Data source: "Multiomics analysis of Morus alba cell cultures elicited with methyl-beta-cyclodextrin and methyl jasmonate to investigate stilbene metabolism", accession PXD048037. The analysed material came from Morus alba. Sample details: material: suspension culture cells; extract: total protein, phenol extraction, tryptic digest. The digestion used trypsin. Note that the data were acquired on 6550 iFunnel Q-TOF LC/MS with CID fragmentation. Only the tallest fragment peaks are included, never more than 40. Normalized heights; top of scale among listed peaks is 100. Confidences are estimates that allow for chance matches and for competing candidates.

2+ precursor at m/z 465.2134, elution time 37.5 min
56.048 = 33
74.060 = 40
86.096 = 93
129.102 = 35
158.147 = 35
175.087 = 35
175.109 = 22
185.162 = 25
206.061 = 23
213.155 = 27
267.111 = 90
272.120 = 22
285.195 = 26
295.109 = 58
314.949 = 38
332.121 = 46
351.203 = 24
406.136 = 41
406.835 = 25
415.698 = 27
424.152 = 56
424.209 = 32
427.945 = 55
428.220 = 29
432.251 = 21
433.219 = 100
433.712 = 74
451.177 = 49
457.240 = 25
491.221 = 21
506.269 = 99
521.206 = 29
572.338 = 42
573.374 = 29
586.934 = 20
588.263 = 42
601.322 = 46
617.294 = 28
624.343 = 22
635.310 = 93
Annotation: 506.269 y4; 635.310 y5 +E; 295.109 b2 +M(ox)F; 424.152 b3 +E; 521.206 b4 +P; 617.294 y5-H2O; 406.136 b3-H2O; 267.111 a2
Candidates, best first: {"M(ox)FEPSFR": "90%"}
Mass error: +1.0 ppm
Protein: 31 kDa ribonucleoprotein (L484_018949, W9RV57)
Protein positions: 230-236